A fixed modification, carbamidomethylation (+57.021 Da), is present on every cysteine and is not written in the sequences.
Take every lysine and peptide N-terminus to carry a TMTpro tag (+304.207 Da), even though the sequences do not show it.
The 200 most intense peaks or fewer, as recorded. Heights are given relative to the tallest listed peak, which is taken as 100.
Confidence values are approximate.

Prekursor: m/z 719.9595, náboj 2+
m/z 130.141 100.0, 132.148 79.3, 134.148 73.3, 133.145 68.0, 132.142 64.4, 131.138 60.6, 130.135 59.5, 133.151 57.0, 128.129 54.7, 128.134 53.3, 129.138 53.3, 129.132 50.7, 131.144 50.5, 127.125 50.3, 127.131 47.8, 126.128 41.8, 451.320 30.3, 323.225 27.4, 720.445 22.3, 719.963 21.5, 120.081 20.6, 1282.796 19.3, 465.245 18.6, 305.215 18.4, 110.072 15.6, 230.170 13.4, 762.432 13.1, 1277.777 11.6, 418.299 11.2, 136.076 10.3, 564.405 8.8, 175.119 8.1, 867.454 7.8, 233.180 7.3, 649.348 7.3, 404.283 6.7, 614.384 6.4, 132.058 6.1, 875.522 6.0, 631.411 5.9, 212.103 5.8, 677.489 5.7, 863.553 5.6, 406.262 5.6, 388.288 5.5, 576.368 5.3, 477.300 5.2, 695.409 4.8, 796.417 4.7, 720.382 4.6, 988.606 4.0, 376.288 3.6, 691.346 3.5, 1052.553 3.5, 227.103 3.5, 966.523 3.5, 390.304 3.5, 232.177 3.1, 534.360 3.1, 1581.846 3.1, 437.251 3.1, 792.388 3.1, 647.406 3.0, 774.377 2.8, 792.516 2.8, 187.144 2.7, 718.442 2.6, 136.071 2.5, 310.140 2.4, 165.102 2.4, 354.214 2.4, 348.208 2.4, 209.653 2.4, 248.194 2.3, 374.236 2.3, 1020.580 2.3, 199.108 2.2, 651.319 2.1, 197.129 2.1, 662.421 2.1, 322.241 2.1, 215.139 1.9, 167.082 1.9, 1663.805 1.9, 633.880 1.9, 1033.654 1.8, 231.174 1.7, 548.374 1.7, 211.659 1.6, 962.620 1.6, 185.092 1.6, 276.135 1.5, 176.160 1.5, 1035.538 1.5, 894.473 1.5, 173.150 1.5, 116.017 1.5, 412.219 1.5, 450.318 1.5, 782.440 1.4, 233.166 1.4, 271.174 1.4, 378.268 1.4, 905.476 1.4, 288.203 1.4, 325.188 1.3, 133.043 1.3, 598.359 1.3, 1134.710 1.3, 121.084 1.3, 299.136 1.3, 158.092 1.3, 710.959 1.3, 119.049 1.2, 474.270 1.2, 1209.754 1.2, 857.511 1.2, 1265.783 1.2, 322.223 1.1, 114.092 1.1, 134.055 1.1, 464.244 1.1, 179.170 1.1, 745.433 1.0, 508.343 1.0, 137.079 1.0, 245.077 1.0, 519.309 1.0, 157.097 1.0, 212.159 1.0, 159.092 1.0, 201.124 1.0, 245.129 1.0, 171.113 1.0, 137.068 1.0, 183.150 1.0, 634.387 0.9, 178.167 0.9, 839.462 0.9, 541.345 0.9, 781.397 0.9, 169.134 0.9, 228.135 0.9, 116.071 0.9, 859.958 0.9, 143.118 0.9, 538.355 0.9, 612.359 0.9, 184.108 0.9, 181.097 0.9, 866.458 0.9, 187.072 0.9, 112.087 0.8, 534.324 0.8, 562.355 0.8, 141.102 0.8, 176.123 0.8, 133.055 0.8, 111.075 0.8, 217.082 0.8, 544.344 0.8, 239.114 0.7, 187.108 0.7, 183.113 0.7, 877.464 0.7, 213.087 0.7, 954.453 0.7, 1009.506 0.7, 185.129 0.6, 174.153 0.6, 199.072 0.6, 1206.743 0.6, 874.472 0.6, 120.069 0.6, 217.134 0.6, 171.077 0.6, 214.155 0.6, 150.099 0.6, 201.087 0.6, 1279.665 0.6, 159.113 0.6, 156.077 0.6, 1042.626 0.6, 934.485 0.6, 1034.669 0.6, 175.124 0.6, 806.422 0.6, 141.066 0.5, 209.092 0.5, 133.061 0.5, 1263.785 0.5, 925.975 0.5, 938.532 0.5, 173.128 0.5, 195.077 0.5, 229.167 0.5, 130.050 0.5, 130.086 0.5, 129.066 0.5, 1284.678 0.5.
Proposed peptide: TAVADILK (0.99)
Modified residues: only the fixed ones
Calculated monoisotopic mass: 1437.9052 Da
Mass error: -0.5 ppm
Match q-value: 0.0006
Protein: BRCA2-interacting transcriptional repressor EMSY (EMSY, A0A9F2WKE9)
Residues: 582-589
Precursor neutral mass: 1437.904 Da
Fragment annotation:
- 451.320: y(1)
- 564.405: y(2)
- 677.489: y(3)
- 792.516: y(4)
- 863.553: y(5)
- 962.620: y(6)
- 1033.654: y(7)
- 406.262: b(1)
- 477.300: b(2)
- 576.368: b(3)
- 647.406: b(4)
- 762.432: b(5)
- 875.522: b(6)
- 988.606: b(7)
- 857.511: b(6)-H2O
- 378.268: a(1)
- 548.374: a(3)
- 710.959: parent-H2O²⁺
- 719.963: parent²⁺
- 305.215: cleaved tag
- 126.128: tag reporter
- 127.125: tag reporter
- 127.131: tag reporter
- 128.129: tag reporter
- 128.134: tag reporter
- 129.132: tag reporter
- 129.138: tag reporter
- 130.135: tag reporter
- 130.141: tag reporter
- 131.138: tag reporter
- 131.144: tag reporter
- 132.142: tag reporter
- 132.148: tag reporter
- 133.145: tag reporter
- 133.151: tag reporter
- 134.148: tag reporter
- 1034.669: y(7) 13C

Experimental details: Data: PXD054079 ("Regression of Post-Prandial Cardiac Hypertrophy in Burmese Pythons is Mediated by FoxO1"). Organism(s): Python bivittatus. Experimental condition: material: heart ventricle tissue; mixed: pooled feeding timepoints (TMT multiplex). Proteolytic enzyme: trypsin. Source instrument: Q Exactive HF-X. The peak lists were processed by MaxQuant, which moves fragments of known charge to their 1+ m/z.